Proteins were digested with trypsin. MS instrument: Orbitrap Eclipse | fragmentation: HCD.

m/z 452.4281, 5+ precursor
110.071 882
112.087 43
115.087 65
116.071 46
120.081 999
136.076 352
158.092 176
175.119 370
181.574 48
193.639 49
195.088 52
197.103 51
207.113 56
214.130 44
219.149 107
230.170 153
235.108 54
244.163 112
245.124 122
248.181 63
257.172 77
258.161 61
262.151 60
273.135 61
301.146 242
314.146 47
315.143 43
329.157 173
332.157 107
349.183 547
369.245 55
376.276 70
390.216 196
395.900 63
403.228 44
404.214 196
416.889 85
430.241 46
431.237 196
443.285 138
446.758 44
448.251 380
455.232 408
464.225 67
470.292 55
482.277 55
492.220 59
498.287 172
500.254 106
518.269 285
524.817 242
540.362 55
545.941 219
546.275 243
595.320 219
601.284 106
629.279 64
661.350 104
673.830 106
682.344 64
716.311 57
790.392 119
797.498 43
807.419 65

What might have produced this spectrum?
1. [TMT6plex]-REYEIDGRDYHFVSSR [99%]

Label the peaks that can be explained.
175.12 -> y(1) | 262.15 -> y(2) | 349.18 -> y(3) | 448.25 -> y(4) | 595.32 -> y(5) | 193.64 -> b(1)(2+) | 258.16 -> b(2)(2+) | 807.42 -> b(4) | 404.21 -> b(4)(2+) | 518.27 -> b(6)(2+) | 416.89 -> b(8)(3+) | 682.34 -> b(9)(2+) | 455.23 -> b(9)(3+) | 158.09 -> y(1)-NH3 | 245.12 -> y(2)-NH3 | 332.16 -> y(3)-NH3 | 430.24 -> y(4)-H2O | 498.29 -> b(2)-NH3 | 661.35 -> b(3)-NH3 | 790.39 -> b(4)-NH3 | 673.83 -> b(9)-NH3(2+) | 214.13 -> internal GR | 329.16 -> internal DGR | 492.22 -> internal GRDY | 110.07 -> Imm-H | 112.09 -> Imm-R-NH3 | 120.08 -> Imm-F | 136.08 -> Imm-Y | 230.17 -> whole tag